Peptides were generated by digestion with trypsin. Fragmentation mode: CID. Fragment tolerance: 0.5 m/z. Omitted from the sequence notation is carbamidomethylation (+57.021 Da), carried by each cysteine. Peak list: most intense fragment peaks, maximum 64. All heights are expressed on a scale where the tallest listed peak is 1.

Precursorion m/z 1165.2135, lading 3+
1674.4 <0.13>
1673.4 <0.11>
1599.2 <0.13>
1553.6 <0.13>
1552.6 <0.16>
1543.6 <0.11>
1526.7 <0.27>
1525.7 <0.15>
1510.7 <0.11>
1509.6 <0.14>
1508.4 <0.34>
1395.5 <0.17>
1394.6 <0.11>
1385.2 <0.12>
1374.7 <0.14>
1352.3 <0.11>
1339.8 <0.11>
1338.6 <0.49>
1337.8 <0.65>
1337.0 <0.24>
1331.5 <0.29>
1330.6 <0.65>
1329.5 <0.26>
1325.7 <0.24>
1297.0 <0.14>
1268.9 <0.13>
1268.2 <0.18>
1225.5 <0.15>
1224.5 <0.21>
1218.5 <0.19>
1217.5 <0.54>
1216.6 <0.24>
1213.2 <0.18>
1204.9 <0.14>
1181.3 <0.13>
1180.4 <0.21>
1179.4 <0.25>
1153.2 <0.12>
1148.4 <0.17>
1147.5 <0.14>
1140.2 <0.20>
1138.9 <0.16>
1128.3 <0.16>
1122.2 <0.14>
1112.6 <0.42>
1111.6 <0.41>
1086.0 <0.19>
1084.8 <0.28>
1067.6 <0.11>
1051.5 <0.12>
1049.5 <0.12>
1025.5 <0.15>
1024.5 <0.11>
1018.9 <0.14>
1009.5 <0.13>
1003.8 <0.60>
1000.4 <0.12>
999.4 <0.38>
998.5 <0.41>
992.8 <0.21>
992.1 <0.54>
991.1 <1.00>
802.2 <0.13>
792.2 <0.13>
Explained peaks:
1224.5 → y10
1337.8 → y11 +I
1394.6 → y12 +G
1552.6 → y14 +SA
1673.4 → y29++
1051.5 → b8
1179.4 → b9 +Q
1268.2 → b22++
1508.4 → b26++
1180.4 → b9 isotope
1225.5 → y10 isotope
1553.6 → y14 isotope
Candidate: FRCPETLFQPSFIGMESAGIHETTYN[Deamidated]SIMK selected as M+1 (80%) / another sequence or form (20%)